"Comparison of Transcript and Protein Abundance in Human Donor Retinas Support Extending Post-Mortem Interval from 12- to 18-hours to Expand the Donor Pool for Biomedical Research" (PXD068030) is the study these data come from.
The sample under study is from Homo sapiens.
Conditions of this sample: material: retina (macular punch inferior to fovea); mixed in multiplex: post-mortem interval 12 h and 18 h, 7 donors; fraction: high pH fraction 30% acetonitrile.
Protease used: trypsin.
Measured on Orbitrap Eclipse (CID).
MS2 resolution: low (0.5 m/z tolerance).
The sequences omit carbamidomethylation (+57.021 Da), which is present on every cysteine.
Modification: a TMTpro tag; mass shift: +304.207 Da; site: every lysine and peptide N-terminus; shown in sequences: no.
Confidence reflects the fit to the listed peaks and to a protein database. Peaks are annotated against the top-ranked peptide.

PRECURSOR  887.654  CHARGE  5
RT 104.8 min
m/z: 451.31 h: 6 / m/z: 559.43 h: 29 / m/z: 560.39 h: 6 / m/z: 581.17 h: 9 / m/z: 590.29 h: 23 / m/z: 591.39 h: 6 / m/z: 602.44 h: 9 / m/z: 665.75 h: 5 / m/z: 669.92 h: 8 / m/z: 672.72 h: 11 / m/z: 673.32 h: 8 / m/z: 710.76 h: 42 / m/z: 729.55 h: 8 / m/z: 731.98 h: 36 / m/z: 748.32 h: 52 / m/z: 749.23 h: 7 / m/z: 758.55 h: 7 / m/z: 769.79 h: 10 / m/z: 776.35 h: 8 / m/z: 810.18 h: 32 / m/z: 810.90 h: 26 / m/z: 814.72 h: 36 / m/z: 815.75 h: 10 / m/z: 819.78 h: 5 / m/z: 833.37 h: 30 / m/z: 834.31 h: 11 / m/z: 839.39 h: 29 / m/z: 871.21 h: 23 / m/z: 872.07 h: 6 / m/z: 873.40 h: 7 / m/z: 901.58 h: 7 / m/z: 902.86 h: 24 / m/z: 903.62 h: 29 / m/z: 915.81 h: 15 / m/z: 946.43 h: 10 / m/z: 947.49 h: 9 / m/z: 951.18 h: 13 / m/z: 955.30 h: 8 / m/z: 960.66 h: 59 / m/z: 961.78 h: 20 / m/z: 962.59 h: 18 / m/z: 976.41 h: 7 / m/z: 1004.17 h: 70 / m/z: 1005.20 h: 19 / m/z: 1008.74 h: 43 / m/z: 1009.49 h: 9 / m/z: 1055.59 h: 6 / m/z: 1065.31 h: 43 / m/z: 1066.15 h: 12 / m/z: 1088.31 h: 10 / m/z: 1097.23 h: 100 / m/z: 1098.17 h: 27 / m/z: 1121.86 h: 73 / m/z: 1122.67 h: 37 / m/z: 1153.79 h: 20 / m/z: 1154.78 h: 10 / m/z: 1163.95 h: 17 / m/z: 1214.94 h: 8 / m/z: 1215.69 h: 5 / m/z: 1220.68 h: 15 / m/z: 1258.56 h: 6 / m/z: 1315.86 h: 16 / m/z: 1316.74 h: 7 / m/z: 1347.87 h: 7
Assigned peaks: y5 at 590.29; y6 +W at 776.35; y7 +G at 833.37; y8 +L at 946.43; y14^2+ at 960.66; y15^2+ +S at 1004.17; y16^2+ +W at 1097.23; y16^3+ at 731.98; y17^2+ +L at 1153.79; y17^3+ at 769.79; y20^2+ +CDL at 1347.87; b5 at 903.62; b7^2+ +DV at 559.43; b10^2+ +PDQ at 729.55; b12^2+ +GL at 814.72; b13^2+ +L at 871.21; b14^2+ +C at 951.18; b15^2+ +D at 1008.74; b16^2+ +L at 1065.31; b17^2+ +L at 1121.86; b20^2+ +WSD at 1315.86; b25^3+ at 1163.95; b27^3+ +LG at 1220.68; b18^2+ or b8 at 1214.94; y5 M+1 at 591.39; y7 M+1 at 834.31
Top hit: IMRPTDVPDQGLLCDLLWSDPDKDVLGWGENDR (confidence 0.99)
Chemical formula: C182[13C]14H307N47[15N]4O61S2
Matched intensity: 58%
Cleavages seen: 16 of 32
Taxon: Homo sapiens
Observed mass: 4433.234 Da